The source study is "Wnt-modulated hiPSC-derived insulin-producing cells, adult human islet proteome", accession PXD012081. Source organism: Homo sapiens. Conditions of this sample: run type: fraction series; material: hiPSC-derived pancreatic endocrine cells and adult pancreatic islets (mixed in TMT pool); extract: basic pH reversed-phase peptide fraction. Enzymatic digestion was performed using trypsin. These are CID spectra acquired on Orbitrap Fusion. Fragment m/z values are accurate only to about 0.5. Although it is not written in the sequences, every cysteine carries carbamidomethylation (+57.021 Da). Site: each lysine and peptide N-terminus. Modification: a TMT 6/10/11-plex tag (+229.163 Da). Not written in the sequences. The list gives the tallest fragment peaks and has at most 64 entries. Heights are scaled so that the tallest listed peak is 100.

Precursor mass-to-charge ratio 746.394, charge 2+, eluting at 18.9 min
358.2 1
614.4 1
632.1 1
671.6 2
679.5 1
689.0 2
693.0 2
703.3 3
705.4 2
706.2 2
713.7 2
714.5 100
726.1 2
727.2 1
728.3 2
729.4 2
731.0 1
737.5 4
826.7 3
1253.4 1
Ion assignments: b3 614.4 | p-H2O 2+ 737.5 | b5 826.7
Likeliest peptide: QQQLVSGM(ox)AER
Confidence: probable, 90%
Modifications: oxidation on M8
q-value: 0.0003
Neutral mass: 1490.773 Da
Residues the ladder does not order: Q1-Q3, L4-V5, S6-R11